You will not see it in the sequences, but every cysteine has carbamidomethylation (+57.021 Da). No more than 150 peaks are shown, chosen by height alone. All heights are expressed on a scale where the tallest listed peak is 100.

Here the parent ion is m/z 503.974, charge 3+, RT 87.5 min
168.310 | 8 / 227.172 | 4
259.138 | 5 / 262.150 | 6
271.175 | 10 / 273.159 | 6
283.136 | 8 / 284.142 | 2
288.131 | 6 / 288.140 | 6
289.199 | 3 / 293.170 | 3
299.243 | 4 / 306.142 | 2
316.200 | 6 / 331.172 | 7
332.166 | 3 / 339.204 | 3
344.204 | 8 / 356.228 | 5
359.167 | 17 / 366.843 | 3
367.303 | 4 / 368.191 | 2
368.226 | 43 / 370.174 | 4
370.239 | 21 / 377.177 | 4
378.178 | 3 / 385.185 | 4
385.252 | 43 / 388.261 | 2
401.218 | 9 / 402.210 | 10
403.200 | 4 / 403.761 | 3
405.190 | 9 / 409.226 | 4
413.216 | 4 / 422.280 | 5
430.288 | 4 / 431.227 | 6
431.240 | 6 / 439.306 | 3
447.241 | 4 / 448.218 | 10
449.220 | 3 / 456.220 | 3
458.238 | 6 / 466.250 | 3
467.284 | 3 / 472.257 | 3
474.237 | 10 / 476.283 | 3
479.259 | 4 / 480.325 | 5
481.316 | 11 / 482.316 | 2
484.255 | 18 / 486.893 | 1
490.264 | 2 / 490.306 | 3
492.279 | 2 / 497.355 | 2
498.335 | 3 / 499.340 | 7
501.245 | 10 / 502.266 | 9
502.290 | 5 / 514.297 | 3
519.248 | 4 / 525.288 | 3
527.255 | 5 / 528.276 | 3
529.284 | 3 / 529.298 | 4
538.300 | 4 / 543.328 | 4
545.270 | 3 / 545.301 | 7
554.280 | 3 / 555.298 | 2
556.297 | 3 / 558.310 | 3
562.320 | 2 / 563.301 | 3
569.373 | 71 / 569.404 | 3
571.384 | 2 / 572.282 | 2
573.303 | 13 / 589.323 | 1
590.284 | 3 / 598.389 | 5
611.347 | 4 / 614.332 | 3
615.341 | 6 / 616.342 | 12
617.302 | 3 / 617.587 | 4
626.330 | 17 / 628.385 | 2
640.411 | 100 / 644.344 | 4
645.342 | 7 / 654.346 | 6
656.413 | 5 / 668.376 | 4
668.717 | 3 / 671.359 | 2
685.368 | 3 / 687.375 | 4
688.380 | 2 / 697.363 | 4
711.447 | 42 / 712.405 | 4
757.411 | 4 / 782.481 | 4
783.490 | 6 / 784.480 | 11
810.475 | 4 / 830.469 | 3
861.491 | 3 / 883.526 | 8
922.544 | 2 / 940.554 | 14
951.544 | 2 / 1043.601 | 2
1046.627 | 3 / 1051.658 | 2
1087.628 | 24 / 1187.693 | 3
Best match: LLPVFGTAAAALPLR
Estimated confidence: 0.99
Matched intensity: 46% | Cleavages seen: 10 of 14 | Neutral mass: 1508.900 Da | Order not shown by the fragments: P3-V4, P13-R15
Fragment ions:
b2 227.17
y2-NH3 271.18
internal-FGT-H2O 288.13
internal-FGT 306.14
y7^2 356.23
y3-NH3 368.23
internal-FGTA 377.18
y3 385.25
internal-PVFG 401.22
y4-H2O 480.33
y4-NH3 481.32
y4-NH3+i 482.32
y4 498.34
internal-PVFGT 502.27
y5 569.37
internal-PVFGTA 573.30
y6 640.41
y7 711.45
y8 782.48
y9 883.53
y10-H2O 922.54
y10 940.55
y11 1087.63

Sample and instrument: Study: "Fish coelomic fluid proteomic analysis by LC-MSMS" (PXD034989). The protease here was trypsin. MS/MS acquired on timsTOF Pro.